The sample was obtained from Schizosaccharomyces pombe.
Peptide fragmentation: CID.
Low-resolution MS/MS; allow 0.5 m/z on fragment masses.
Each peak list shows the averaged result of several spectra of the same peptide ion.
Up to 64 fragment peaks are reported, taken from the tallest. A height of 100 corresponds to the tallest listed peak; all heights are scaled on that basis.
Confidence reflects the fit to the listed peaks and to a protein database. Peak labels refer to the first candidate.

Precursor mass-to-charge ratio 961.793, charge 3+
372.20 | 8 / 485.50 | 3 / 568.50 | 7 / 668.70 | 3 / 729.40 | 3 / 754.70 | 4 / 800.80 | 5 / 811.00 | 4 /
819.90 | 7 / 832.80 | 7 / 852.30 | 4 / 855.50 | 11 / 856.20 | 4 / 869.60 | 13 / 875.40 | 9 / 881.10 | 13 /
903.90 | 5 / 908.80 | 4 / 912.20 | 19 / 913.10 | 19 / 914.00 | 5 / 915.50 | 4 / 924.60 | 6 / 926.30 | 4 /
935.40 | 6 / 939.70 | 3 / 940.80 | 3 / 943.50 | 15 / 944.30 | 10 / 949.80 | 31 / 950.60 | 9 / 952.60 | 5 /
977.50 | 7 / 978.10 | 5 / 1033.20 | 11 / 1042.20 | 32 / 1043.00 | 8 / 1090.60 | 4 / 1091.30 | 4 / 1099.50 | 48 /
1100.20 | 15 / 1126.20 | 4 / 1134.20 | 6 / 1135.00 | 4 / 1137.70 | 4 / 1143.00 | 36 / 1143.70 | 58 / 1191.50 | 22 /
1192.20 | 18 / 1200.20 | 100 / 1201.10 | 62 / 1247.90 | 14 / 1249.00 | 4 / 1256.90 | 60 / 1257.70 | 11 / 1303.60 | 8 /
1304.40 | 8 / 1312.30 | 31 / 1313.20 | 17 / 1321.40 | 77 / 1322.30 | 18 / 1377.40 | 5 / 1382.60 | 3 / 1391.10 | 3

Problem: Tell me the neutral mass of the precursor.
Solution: Multiplying (m/z − 1.00728) by 3 gives a neutral mass of 2882.357 Da.

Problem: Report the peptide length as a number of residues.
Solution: 25 residues in total.

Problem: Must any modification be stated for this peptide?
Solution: No, none to report.

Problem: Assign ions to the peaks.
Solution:
  568.50 y5
  819.90 y14++
  855.50 y15++ +A
  977.50 y17++ +ED
  1042.20 y18++ +E
  1099.50 y19++ +D
  1143.00 y20++ +S
  1200.20 y21++ +N
  1256.90 y22++ +L
  1321.40 y23++ +E
  881.10 y23+++
  372.20 b3 +IEE
  1033.20 y18-H2O++
  1191.50 y21-NH3++ or y21-H2O++
  1247.90 y22-H2O++ or y22-NH3++

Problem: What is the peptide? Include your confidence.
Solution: IEELNSDEEDAEQAEEEILEKPVPK
Probability correct: 99%
Also possible: none

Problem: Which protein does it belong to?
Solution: Probable peptidyl-prolyl cis-trans isomerase C27F1.06c (SPAC27F1.06c, Q10175), residues 172 to 196.

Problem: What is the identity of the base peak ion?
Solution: Ion: y21++. m/z: 1200.20. Corresponds to the last 21 residues (NSDEEDAEQAEEEILEKPVPK), charge 2+.

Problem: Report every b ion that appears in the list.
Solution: b3.